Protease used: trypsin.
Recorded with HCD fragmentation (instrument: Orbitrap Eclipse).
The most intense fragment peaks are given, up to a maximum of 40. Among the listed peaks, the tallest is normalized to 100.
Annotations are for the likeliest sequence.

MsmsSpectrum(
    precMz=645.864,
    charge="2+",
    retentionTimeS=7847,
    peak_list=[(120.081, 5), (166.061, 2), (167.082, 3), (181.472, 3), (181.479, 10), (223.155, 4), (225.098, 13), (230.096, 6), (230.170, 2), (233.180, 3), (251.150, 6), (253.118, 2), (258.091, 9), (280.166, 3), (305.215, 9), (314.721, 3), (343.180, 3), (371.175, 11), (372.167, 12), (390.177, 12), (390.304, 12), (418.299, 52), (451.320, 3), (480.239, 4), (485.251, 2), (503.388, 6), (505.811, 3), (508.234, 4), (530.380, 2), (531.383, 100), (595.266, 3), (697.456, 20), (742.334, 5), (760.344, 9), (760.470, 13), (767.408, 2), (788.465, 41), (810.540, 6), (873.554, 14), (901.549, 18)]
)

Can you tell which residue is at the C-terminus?
Phenylalanine, symbol F.

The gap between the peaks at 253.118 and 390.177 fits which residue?
The residue mass of histidine (H) is 137.059, which matches the gap of 137.059.

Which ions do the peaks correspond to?
253.118 y2 +SF | 390.177 y3 +H | 760.344 y6 +PC(cam)L | 418.299 b1 +(tmtpro)-L | 531.383 b2 +L | 788.465 b4 +PC(cam) | 901.549 b5 +L | 372.167 y3-H2O | 485.251 y4-H2O | 742.334 y6-H2O | 390.304 a1 | 503.388 a2 | 760.470 a4 | 873.554 a5 | 223.155 int(LH-CO) | 225.098 int(HS) | 230.096 int(PC(cam)-CO) | 251.150 int(LH) | 258.091 int(PC(cam)) | 371.175 int(LPC(cam)) | 508.234 int(PC(cam)LH) | 595.266 int(PC(cam)LHS) | 120.081 F immonium | 305.215 whole tag

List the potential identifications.
(tmtpro)-LLPC(cam)LHSF (0.98)